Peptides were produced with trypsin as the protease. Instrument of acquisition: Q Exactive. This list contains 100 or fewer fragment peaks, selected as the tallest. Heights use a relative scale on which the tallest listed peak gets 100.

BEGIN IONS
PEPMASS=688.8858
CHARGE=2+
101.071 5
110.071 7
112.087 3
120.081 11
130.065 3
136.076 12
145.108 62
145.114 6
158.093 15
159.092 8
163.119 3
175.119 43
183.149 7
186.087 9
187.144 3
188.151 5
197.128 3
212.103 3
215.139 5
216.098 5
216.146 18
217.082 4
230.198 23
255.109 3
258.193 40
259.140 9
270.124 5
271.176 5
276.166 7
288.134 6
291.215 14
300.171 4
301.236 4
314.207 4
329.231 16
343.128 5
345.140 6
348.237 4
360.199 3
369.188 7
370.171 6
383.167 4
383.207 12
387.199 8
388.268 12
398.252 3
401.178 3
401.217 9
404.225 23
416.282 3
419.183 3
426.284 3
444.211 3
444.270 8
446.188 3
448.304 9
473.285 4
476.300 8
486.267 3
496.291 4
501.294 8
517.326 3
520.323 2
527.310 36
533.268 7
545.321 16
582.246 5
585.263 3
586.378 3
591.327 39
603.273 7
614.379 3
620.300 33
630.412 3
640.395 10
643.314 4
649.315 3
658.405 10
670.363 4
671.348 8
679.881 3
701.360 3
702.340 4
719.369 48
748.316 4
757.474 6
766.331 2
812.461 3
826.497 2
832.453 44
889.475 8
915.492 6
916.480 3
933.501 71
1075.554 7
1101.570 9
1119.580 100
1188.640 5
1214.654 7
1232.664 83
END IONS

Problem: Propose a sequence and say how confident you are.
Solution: (itraq4)-LWTLVSEQTR
Reliability: firm

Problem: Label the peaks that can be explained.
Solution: y1 +R 175.12, y2 +T 276.17, y3 +Q 404.23, y4 +E 533.27, y5 +S 620.30, y6 +V 719.37, y7 +L 832.45, y8 +T 933.50, y9 +W 1119.58, b1 +(itraq4)-L 258.19, b2 +W 444.27, b3 +T 545.32, b4 +L 658.41, b5 +V 757.47, y1-NH3 158.09, y2-NH3 259.14, y3-NH3 387.20, y5-NH3 603.27, y6-H2O 701.36, y6-NH3 702.34, y8-H2O 915.49, y8-NH3 916.48, y9-H2O 1101.57, b3-H2O 527.31, b4-H2O 640.40, b6-H2O 826.50, a1 230.20, a2 416.28, a3 517.33, a4 630.41, precursor-H2O^2 679.88, int(TL-CO) 187.14, int(TL-H2O) 197.13, int(TL) 215.14, int(SE) 217.08, int(WT-H2O) 270.12, int(WT) 288.13, int(TLV) 314.21, int(SEQ) 345.14, int(WTL-H2O) 383.21, int(WTL) 401.22, int(VSEQ) 444.21, int(SEQT) 446.19, immonium Q 101.07, immonium R-NH3 112.09, immonium W 159.09, tag ion 145.11

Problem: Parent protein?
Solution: Large ribosomal subunit protein uL15 (Rpl27a, P14115), residues 78 to 87.

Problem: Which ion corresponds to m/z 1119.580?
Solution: It is y9 at m/z 1119.580: the last 9 residues (WTLVSEQTR), charge 1+.